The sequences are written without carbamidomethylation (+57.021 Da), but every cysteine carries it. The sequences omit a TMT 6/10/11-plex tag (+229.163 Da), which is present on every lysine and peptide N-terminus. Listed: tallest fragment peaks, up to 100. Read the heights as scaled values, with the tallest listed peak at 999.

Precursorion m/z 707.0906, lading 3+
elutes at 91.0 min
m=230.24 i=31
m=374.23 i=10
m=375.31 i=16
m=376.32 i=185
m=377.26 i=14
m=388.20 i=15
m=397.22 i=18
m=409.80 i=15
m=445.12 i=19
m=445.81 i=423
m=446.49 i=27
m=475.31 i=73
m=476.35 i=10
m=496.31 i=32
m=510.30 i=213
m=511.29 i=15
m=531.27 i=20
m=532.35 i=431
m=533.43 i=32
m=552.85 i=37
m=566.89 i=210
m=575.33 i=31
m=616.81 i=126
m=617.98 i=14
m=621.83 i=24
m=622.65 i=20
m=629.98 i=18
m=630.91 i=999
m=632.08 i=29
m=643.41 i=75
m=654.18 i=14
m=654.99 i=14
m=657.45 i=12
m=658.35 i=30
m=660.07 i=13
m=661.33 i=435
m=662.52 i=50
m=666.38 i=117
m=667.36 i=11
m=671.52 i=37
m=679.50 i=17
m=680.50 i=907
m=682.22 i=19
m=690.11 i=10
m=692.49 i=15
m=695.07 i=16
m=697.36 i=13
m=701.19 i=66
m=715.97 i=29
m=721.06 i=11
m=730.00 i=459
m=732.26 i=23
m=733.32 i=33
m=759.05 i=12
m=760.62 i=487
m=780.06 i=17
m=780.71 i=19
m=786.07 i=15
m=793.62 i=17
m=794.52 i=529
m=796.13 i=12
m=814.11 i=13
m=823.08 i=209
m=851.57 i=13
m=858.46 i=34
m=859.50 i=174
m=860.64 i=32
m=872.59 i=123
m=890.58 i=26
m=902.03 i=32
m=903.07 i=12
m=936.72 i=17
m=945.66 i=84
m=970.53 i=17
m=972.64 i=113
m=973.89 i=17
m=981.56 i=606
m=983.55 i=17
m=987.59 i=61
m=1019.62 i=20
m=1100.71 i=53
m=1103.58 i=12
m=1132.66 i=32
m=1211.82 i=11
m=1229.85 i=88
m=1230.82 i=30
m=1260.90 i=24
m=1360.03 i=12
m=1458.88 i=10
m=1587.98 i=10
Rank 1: STKDELQVVEGVK
P(correct): 99%
Mods: only the fixed ones; Molecular formula: C85[13C]12H166N19[15N]3O29; Mass error: -0.2 ppm; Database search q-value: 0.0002; Protein match: Chaperonin 60 (PAPYR_10635, B0F464); Position in protein: 197-209; Stretches of unproven order: T2-D4
Fragment ions:
ion	m/z
y1	376.32
y1 iso1	377.26
b4^2	445.81
y2	475.31
y2 iso1	476.35
b5^2	510.30
y3	532.35
y3 iso1	533.43
b6^2	566.89
b7-18^2	621.83
b7^2	630.91
y4-18	643.41
y4	661.33
y4 iso1	662.52
b8-18^2	671.52
b8^2	680.50
precursor-18^3	701.19
b9^2	730.00
y5	760.62
b10^2	794.52
b11^2	823.08
y6	859.50
y6 iso1	860.64
b12^2 or b4-18	872.59
b4	890.58
y12^2	902.03
y7	987.59
b5	1019.62
y8	1100.71
b6	1132.66
y9	1229.85
y9 iso1	1230.82
b7	1260.90
b9	1458.88

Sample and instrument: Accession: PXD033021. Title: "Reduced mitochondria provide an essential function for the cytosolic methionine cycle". The sample is from Paratrimastix pyriformis. Conditions of this sample: material: cells; tmt channels: differential centrifugation subcellular fractions (LOPIT). Proteins were subjected to digestion with trypsin. Run on Orbitrap Fusion, fragmented with CID. Fragments were measured at unit resolution, so match them within 0.5 m/z.